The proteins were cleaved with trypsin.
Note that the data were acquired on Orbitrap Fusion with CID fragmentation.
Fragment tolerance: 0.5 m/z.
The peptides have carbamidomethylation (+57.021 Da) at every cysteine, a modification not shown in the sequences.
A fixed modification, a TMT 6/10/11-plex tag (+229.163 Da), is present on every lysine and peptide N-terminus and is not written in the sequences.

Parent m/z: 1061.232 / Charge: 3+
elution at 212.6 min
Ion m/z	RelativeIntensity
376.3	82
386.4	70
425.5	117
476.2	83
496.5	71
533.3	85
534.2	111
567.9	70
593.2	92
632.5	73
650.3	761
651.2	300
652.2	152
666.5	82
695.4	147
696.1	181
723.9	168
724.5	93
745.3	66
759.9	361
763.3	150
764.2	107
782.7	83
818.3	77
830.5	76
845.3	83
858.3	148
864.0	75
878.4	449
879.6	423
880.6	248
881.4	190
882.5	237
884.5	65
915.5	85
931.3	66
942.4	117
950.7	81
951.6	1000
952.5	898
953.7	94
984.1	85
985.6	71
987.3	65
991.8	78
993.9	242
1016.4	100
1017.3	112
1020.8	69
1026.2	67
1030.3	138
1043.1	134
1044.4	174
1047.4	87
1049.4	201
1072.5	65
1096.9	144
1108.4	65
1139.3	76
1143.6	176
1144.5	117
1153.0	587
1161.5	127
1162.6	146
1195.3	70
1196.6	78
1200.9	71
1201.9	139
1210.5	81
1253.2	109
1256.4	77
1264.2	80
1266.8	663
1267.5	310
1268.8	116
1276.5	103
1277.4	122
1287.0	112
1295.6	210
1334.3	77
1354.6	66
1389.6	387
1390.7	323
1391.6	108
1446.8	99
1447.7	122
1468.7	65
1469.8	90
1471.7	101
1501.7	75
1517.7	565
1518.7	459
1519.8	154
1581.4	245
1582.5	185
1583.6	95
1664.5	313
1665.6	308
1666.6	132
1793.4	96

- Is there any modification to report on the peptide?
  No, nothing to report.

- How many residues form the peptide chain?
  It contains 28 residues.

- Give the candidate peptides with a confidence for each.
  #1 LPIIDVAPLDIGAPDQEFGLDIGPACFV 0.99

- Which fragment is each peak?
  y5+ = 593.2; y6+ = 650.3; y7+ = 763.3; y8+ = 878.4; y15+ = 1664.5; b4+ = 666.5; b7+ = 951.6; b9+ = 1161.5; b10+ = 1276.5; b11+ = 1389.6; b12+ = 1446.8; b13+ = 1517.7; b17++ = 993.9; b20++ = 1153.0; b21++ = 1210.5; b22++ = 1266.8; b23++ = 1295.6; y7-H2O+ = 745.3; b20-H2O++ or b9-H2O+ = 1143.6; y6+ isotope = 651.2; b11+ isotope = 1390.7; b13+ isotope = 1518.7; y15+ isotope = 1665.6

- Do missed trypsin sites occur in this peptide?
  There are none.

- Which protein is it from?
  Collagen alpha-1(I) chain (Col1a1, P11087), residues 1426 to 1453.

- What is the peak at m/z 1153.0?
  The peak at m/z 1153.0 comes from b20++, that is, the first 20 residues (LPIIDVAPLDIGAPDQEFGL), charge 2+.